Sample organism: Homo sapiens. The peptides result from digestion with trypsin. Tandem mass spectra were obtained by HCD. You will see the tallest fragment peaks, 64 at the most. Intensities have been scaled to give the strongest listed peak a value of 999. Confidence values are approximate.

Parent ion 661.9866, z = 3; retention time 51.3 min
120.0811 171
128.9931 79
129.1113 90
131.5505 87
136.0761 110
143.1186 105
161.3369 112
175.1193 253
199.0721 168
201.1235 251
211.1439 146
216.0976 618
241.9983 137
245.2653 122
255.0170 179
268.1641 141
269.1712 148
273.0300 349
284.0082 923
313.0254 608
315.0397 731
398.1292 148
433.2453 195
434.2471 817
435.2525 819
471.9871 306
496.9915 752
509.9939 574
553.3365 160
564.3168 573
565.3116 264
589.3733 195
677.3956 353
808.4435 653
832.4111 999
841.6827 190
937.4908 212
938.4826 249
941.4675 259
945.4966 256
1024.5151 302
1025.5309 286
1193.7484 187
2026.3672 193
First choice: SQTEGSIQQSEMLEFLR as its M+1 isotope
Certainty: good, 85%
Elemental formula: C83H135N23O31S
Bonds covered: 7 of 16
Protein match: Melanoma-associated antigen E2 (MAGEE2, Q8TD90)
Protein positions: 103-119
Taxon: Homo sapiens
Order taken from the database: S1-Q2, T3-Q9, E14-L16
Ions assigned: 120.0811 imm F | 175.1193 y1 | 199.0721 b2-NH3 | 216.0976 b2 | 564.3168 y4 | 677.3956 y5 | 808.4435 y6 | 937.4908 y7 | 1024.5151 y8